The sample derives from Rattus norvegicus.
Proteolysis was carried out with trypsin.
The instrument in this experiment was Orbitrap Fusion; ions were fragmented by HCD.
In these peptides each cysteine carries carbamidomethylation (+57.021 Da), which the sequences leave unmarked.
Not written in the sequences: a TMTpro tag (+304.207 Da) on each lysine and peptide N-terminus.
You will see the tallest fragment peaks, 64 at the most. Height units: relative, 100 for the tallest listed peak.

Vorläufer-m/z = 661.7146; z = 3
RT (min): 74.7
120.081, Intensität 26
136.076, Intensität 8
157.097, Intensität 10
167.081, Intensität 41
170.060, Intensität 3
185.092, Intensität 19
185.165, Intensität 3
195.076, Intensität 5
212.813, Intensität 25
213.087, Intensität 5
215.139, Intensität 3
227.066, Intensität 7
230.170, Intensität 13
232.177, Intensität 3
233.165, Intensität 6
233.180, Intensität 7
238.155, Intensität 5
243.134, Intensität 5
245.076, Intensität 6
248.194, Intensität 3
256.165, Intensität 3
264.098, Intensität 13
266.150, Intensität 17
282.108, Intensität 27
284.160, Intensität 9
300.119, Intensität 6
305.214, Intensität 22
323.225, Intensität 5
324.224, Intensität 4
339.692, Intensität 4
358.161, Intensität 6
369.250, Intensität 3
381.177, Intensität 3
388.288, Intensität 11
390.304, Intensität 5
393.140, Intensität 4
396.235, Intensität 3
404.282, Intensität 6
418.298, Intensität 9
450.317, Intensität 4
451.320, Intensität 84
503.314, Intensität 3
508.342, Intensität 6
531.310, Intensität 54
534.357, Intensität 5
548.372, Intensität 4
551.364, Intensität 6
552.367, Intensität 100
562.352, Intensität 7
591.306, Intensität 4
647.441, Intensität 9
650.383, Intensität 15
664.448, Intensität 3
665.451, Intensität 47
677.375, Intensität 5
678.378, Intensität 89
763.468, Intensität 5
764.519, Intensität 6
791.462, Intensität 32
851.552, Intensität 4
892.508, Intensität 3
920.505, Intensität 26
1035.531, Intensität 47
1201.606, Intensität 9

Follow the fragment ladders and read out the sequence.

Given a precursor m/z of 661.7146 and a charge of 3+, the neutral mass equals 1982.122 Da.

y ladder (C-terminus first), start = water + proton (19.018):
y1 451.320: +432.302 = K(+304.21)
y2 552.367: +101.047 = T
y3 665.451: +113.084 = L/I
y4 764.519: +99.068 = V
y5 851.552: +87.033 = S
Final y -> MH+: 1131.58 = an unread stretch

b series (read from the N-terminus; start 1.007, a proton):
b2 531.310: +530.303 = a gap consistent with E + P, after taking off the terminal +304.21
b3 678.378: +147.068 = F
b4 791.462: +113.084 = L/I
b5 920.505: +129.043 = E
b6 1035.531: +115.026 = D

From b 1035.531, y 851.552 and the neutral mass: 97.05 = P

What the steps support is (530.303 Da)FLEDPSVLTK; they leave the rest open. L = Leu or Ile.

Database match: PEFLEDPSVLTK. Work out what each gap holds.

530.303: [TMTpro]-PE, 530.303 by calculation
The whole peptide comes to 1982.122 Da, against 1982.122 measured.

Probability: 0.99
Ions assigned: {"Imm-F": 120.081, "int PS-CO": 157.097, "int PS-H2O": 167.081, "int PS": 185.092, "int DP": 213.087, "int LT": 215.139, "int ED-H2O": 227.066, "int LE": 243.134, "int ED": 245.076, "int PSV-H2O": 266.150, "int DPS-H2O": 282.108, "int PSV": 284.160, "int DPS": 300.119, "cleaved tag": 305.214, "y3-H2O²⁺": 324.224, "int LED": 358.161, "y1": 451.320, "a2": 503.314, "b2": 531.310, "y2-H2O": 534.357, "y2": 552.367, "y3-H2O": 647.441, "a3": 650.383, "y3": 665.451, "b3": 678.378, "a4": 763.468, "y4": 764.519, "b4": 791.462, "y5": 851.552, "a5": 892.508, "b5": 920.505, "b6": 1035.531, "b8-H2O": 1201.606}